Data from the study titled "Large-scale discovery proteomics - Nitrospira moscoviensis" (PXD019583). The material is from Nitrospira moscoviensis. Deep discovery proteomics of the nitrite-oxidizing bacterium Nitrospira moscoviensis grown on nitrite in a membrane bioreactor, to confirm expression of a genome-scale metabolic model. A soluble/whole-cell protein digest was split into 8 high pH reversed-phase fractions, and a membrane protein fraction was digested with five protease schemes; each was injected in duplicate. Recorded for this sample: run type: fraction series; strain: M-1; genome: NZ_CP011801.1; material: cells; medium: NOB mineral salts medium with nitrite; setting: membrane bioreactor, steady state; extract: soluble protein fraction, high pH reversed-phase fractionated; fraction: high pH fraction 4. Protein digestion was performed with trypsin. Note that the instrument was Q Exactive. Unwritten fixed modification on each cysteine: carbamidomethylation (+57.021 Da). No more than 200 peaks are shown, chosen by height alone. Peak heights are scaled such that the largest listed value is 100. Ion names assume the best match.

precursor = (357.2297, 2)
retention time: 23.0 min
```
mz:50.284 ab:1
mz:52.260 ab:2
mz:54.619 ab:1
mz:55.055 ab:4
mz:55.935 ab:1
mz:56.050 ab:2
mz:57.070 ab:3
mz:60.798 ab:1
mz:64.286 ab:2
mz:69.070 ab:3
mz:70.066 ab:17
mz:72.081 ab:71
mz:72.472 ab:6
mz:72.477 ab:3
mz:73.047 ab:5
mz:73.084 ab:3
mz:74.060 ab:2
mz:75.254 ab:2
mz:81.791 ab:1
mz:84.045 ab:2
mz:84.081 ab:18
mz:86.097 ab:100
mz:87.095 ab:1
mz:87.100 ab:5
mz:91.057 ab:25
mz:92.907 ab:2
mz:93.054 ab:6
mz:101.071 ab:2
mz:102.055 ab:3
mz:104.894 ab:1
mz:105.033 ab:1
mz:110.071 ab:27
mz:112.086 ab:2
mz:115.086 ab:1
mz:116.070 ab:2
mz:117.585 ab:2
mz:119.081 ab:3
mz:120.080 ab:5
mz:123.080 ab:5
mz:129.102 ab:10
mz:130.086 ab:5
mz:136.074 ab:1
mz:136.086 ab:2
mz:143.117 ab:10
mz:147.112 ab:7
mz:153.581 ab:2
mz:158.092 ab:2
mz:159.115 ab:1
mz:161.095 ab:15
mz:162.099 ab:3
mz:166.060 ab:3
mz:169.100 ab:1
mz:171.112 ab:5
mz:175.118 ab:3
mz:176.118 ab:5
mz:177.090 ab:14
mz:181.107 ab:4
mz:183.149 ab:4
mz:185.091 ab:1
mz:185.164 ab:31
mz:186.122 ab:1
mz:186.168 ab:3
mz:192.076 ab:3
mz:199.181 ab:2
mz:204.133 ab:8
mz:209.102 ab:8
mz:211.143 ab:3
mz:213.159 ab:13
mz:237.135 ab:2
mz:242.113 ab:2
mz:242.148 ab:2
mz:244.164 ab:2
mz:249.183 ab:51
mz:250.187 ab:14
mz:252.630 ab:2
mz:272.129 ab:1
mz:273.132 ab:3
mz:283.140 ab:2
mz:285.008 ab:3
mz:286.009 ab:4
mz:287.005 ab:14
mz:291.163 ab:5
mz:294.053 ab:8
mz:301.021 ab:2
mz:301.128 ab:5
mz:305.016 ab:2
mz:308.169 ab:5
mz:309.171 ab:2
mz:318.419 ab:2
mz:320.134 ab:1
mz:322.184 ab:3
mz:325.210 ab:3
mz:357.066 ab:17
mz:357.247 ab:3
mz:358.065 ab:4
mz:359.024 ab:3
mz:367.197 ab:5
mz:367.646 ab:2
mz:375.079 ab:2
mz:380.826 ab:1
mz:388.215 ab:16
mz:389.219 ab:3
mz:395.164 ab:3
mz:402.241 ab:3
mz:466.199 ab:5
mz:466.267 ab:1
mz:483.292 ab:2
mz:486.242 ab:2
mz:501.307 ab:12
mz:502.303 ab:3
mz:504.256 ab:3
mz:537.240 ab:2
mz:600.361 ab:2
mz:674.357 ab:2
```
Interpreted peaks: {"147.112": "y1", "204.133": "y2", "291.163": "y3", "388.215": "y4", "501.307": "y5", "600.361": "y6", "213.159": "b2", "129.102": "y1-18", "130.086": "y1-17", "186.122": "y2-18", "483.292": "y5-18", "242.148": "y5-18^2+", "185.164": "a2", "183.149": "LP-28 internal", "185.091": "PS internal", "211.143": "LP internal", "242.113": "PSG internal", "70.066": "imm. P", "72.081": "imm. V", "84.081": "imm. K-17", "86.097": "imm. L/I", "87.100": "imm. L/I isotope", "186.168": "a2 isotope", "389.219": "y4 isotope"}
Best match: IVLPSGK
Confidence: very high
Formula: C33H60N8O9 | Calculated mass: 712.4483 Da | Bond coverage: 6 of 6 | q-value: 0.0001 | Order taken from the database: none